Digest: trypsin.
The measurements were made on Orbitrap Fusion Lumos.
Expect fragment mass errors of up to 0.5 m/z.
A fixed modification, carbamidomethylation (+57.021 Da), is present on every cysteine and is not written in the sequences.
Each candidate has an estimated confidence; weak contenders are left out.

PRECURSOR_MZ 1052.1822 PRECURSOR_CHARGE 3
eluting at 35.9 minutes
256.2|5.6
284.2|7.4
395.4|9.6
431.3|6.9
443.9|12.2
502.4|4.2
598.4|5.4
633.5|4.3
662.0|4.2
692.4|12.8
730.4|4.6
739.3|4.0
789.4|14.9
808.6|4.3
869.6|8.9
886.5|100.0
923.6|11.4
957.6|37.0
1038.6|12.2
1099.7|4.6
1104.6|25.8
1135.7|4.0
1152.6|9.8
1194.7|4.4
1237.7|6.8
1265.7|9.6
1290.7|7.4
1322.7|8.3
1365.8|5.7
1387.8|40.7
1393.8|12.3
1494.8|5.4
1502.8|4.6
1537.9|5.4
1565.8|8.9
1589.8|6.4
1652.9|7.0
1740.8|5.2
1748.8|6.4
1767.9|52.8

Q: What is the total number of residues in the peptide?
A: It contains 29 residues.

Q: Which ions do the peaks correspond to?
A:
395.4 y7 2+
443.9 y8 2+
598.4 b5
633.5 b11 2+
662.0 b12 2+
692.4 y6
789.4 y7
808.6 b7
869.6 y8-NH3
886.5 y8
923.6 b8
957.6 y9
1038.6 b9
1099.7 b20 2+
1104.6 y10
1152.6 b10
1237.7 a11
1265.7 b11
1290.7 y11
1322.7 b12
1365.8 a13
1387.8 y12
1393.8 b13
1494.8 b14
1502.8 y13
1537.9 a15
1565.8 b15
1589.8 y14
1652.9 b16
1767.9 b17

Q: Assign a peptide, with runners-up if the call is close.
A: AQLERPLDDNLGATASDPWFAPPPGYEAR
Confidence in the match: 0.99

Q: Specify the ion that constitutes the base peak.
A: m/z 886.5: y8, the last 8 residues (PPPGYEAR), charge 1+.